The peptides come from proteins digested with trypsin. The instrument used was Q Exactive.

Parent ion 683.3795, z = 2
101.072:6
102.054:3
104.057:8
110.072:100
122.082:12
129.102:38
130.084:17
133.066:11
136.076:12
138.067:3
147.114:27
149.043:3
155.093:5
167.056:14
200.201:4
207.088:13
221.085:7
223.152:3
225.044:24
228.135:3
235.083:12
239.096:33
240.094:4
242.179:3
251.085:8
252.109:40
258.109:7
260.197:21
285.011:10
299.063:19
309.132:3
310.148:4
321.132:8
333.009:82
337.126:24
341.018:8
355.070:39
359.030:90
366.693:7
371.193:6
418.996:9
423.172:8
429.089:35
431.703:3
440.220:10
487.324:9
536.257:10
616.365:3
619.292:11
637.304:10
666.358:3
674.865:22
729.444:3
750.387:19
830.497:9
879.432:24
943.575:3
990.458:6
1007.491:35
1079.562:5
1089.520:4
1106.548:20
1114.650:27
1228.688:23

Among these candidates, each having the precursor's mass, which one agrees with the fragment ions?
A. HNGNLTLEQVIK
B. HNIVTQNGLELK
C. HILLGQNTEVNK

Choice A, HNGNLTLEQVIK. b and y ions matched to peaks: 19 for A, 6 for B and 2 for C.

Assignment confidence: high
Interpreted peaks: 110.072 [imm(H)], 252.109 [b2], 129.102 [y1-18], 1007.491 [b9], 147.114 [y1], 1114.650 [y10], 879.432 [b8], 1228.688 [y11], 674.865 [precursor-17(2+)], 260.197 [y2], 1106.548 [b10], 750.387 [b7], 235.083 [b2-17], 619.292 [b6-18], 440.220 [b8(2+)], 637.304 [b6], 536.257 [b5], 830.497 [y7], 487.324 [y4], 423.172 [b4], 366.693 [b7-18(2+)], 258.109 [EQ internal], 990.458 [b9-17], 101.072 [imm(Q)], 371.193 [LEQ internal], 310.148 [b6-18(2+)], 1089.520 [b10-17], 943.575 [y8], 616.365 [y5], 228.135 [NL internal], 309.132 [b3], 729.444 [y6], 102.054 [imm(E)], 431.703 [b8-17(2+)]